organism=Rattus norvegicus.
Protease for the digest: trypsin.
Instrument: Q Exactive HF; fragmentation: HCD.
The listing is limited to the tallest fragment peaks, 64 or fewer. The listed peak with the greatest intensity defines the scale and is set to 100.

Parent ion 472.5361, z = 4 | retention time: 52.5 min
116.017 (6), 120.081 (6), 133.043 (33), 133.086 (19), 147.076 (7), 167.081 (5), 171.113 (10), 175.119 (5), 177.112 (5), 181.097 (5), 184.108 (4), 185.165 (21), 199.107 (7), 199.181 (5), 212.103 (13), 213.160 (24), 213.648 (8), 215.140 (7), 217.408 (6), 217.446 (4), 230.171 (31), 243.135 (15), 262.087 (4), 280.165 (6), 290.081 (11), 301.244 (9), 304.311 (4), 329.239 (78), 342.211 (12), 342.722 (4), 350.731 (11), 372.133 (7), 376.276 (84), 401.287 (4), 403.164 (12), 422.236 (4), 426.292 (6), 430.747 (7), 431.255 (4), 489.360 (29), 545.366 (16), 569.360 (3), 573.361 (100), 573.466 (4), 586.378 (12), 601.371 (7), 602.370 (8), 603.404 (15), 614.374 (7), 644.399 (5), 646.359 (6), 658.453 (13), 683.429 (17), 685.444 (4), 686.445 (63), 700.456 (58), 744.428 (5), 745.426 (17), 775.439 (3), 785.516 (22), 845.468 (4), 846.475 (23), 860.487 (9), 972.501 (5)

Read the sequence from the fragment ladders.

Precursor m/z = 472.5361, charge = 4+, neutral mass = 1886.115 Da.

Start at 19.018 (water plus a proton) and follow the y series from the C-terminus:
y1 376.276: +357.258 = K(+229.16)
y2 489.360: +113.084 = L/I
y3 603.404: +114.044 = N
y4 700.456: +97.052 = P
y5 860.487: +160.031 = C(+57.02)
Gap from the last y ion to MH+: 1026.64 = an unread stretch

Reading the b ions from the N-terminus, with a proton (1.007) as the start:
b1 329.239: +328.232 = V with the terminal +229.16
b2 426.292: +97.053 = P
b3 573.361: +147.069 = F
b4 686.445: +113.084 = L/I
b5 785.516: +99.071 = V

b 785.516 plus y 860.487 differs from the neutral mass plus two protons by 242.13 = possibly E + L/I

Sequence with mass gaps: (+229.16)-VPFLV[242.13]C(+57.02)PNLK(+229.16). L is written for L/I.

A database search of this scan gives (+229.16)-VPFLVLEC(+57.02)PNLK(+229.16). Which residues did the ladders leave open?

Gap 242.13 -> LE (242.127)
Peptide mass: 1886.111 Da (calculated).

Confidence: 0.99
Peak identities: Imm-F (120.081); Imm-C(cam) (133.043); PN-CO internal (184.108); LV-CO internal (185.165); PN internal (212.103); LV internal (213.160); LE-CO internal (215.140); tag ion (230.171); LE internal (243.135); EC(+57.02)-CO internal (262.087); EC(+57.02) internal (290.081); a1 (301.244); b1 (329.239); y4^2 (350.731); C(+57.02)PN internal (372.133); y1 (376.276); LEC(+57.02) internal (403.164); y5-NH3^2 (422.236); b2 (426.292); y5^2 (430.747); y2 (489.360); a3 (545.366); b3 (573.361); y3-NH3 (586.378); y3 (603.404); a4 (658.453); y4-NH3 (683.429); b4 (686.445); y4 (700.456); b5 (785.516); y5 (860.487); y6-NH3 (972.501)